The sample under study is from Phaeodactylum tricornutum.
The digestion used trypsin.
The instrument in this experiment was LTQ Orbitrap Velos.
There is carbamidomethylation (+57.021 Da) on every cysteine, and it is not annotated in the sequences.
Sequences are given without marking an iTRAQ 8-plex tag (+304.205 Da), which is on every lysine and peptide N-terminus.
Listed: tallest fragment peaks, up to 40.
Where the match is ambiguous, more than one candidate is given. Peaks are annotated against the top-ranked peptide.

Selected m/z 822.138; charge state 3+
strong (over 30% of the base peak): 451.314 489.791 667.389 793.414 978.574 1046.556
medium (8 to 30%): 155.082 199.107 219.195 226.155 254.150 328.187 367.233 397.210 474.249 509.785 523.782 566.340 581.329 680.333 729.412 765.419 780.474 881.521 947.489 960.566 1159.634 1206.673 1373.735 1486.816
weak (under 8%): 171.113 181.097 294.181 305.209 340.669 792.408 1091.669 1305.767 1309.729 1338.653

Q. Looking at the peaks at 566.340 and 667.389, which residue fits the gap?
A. The residue matching the gap of 101.049 is threonine (T), residue mass 101.048.

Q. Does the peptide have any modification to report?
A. Yes, report oxidation on M2.

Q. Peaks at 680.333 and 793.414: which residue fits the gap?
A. The distance between the peaks is 113.081, which fits the residue mass of leucine or isoleucine (L/I), 113.084.

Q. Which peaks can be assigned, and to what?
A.
* 451.314 = y1 +K
* 566.340 = y2 +D
* 667.389 = y3 +T
* 780.474 = y4 +L
* 881.521 = y5 +T
* 978.574 = y6 +P
* 489.791 = y6^2
* 1206.673 = y8 +DL
* 680.333 = b3 +NM[Oxidation]N
* 793.414 = b4 +L
* 947.489 = b6 +PG
* 1046.556 = b7 +V
* 1159.634 = b8 +I
* 1373.735 = b10 +VD
* 1486.816 = b11 +L
* 960.566 = y6-H2O
* 729.412 = b4-CH4SO
* 1309.729 = b10-CH4SO
* 765.419 = a4
* 155.082 = PG internal
* 171.113 = PT-CO internal
* 181.097 = PT-H2O internal
* 199.107 = PT internal
* 254.150 = PGV internal
* 328.187 = IVD internal
* 367.233 = LPGV internal
* 581.329 = PGVIVD internal
* 305.209 = intact tag

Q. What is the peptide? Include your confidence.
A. NM[Oxidation]NLPGVIVDLPTLTDK (prob. 99%)

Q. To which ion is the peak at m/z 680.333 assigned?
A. The peak at m/z 680.333 belongs to b3, i.e. the first 3 residues (NMN), charge 1+.